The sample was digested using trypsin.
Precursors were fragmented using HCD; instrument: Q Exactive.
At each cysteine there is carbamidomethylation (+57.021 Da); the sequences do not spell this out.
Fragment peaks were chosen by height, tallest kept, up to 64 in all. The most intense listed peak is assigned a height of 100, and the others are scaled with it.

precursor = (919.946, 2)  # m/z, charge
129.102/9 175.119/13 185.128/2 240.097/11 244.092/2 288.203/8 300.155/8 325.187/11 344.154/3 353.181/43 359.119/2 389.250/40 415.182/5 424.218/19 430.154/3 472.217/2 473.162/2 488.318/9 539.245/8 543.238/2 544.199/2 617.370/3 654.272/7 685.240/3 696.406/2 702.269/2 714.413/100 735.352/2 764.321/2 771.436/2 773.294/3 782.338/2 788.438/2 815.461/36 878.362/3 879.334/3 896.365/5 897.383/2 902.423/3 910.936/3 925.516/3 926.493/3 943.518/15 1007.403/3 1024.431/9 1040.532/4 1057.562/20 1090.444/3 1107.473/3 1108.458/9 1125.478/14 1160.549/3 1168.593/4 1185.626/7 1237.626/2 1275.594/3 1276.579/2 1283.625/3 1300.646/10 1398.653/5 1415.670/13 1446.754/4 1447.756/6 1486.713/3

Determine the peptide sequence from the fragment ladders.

Converting the precursor at m/z 919.946 (2+) to neutral mass gives 1837.877 Da.

y ions, from the C-terminus, starting at water plus a proton (19.018):
y1 175.119: +156.101 = R
y2 288.203: +113.084 = L/I
y3 389.250: +101.047 = T
y4 488.318: +99.068 = V
y6 714.413: +226.095 = maybe E + P; order not shown
y7 815.461: +101.048 = T
y8 943.518: +128.057 = Q
y9 1057.562: +114.044 = N
y10 1185.626: +128.064 = Q
y11 1300.646: +115.020 = D
y12 1415.670: +115.024 = D
y13 1486.713: +71.043 = A
From the final y ion to the whole peptide (MH+): 352.17 = unidentified residues

In the b series, reading runs from the N-terminus and begins at a proton (1.007):
b(n) 240.097: +239.090 = unidentified residues
b(n) 353.181: +113.084 = L/I
b(n) 424.218: +71.037 = A
b(n) 539.245: +115.027 = D
b(n) 654.272: +115.027 = D
b(n) 782.338: +128.066 = Q
b(n) 896.365: +114.027 = N
b(n) 1024.431: +128.066 = Q
b(n) 1125.478: +101.047 = T

That gives (239.090 Da)LADDQNQT(226.095 Da)VTLR; these steps do not settle the rest. Any L could be I.

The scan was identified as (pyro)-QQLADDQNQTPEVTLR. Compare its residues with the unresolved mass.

239.090 = (pyro)-QQ (calculated 239.091)
226.095 = PE (calculated 226.095)
Calculated mass 1837.881 Da; observed 1837.877 Da.

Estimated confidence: firm, 99%
Peaks accounted for:
175.119 y1
288.203 y2
389.250 y3
488.318 y4
714.413 y6
815.461 y7
943.518 y8
1057.562 y9
1185.626 y10
1300.646 y11
1415.670 y12
1486.713 y13
240.097 b2
353.181 b3
424.218 b4
539.245 b5
654.272 b6
782.338 b7
896.365 b8
1024.431 b9
1125.478 b10
696.406 y6-H2O
925.516 y8-H2O
926.493 y8-NH3
1040.532 y9-NH3
1168.593 y10-NH3
1283.625 y11-NH3
1398.653 y12-NH3
735.352 y13-NH3++
764.321 b7-H2O
878.362 b8-H2O
1007.403 b9-NH3
1107.473 b10-H2O
1108.458 b10-NH3
325.187 a3
910.936 p-H2O++
185.128 internal LA
244.092 internal DQ
300.155 internal LAD
344.154 internal NQT
359.119 internal DDQ
415.182 internal LADD
430.154 internal ADDQ
472.217 internal QNQT
473.162 internal DDQN